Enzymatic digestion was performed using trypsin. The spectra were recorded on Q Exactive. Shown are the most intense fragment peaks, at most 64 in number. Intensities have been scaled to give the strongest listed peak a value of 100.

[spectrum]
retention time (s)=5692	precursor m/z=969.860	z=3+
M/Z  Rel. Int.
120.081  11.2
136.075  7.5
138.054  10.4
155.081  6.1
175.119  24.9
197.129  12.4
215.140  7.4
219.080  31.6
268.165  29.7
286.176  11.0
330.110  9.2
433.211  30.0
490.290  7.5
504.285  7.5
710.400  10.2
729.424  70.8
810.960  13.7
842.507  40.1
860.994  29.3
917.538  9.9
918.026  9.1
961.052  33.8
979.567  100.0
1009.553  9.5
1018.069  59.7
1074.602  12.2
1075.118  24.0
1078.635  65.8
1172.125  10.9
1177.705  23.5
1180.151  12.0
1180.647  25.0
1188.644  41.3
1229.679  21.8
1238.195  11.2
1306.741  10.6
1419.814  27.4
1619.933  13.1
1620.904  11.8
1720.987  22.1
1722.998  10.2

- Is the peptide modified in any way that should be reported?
  Yes, it has oxidation on M4.

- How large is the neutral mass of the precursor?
  Using (m/z − 1.00728) × 3, the mass is 2906.558 Da.

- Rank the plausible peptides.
  LTAM[+15.9949]VNNLNSLTSLNQVVHLSSGPLIR (99%)

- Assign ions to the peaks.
  GP internal (155.08), y1 (175.12), b2-H2O (197.13), b2 (215.14), AM[+15.9949] internal (219.08), b3-H2O (268.17), b3 (286.18), b4 (433.21), y9(2+) (490.29), y13(2+) (710.40), y7 (729.42), y8 (842.51), y16(2+) (860.99), y17(2+) (917.54), y18(2+) (961.05), y9 (979.57), y19-NH3(2+) (1009.55), y19(2+) (1018.07), y20(2+) (1074.60), y10 (1078.64), y11 (1177.71), y22-NH3(2+) (1180.15), y22-NH3(2+) M+1 (1180.65), y22(2+) (1188.64), y23-NH3(2+) (1229.68), y23(2+) (1238.20), y13 (1419.81), y15 (1619.93), y16 (1720.99)

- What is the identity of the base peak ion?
  m/z 979.567 represents y9, namely the last 9 residues (HLSSGPLIR), charge 1+.